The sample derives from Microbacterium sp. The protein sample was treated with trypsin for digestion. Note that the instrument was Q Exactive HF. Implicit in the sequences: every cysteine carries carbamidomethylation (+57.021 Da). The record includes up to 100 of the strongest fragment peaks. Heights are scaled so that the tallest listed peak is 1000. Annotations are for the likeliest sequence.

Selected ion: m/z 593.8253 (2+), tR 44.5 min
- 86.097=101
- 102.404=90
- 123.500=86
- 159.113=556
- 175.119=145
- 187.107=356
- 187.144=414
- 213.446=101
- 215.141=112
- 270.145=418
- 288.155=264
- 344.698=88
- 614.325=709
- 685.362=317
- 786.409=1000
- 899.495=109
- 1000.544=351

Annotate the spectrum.
175.119 y1 | 614.325 y5 | 685.362 y6 | 786.409 y7 | 899.495 y8 | 1000.544 y9 | 187.107 b2 | 288.155 b3 | 270.145 b3-H2O | 159.113 a2 | 86.097 imm L/I

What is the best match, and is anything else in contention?
SVTITAPVQDR (confidence 99%)

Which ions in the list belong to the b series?
b2 and b3.

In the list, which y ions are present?
y1, y5, y6, y7, y8 and y9.

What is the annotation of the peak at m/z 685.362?
Ion y6 is the peak at m/z 685.362: the last 6 residues (APVQDR), charge 1+.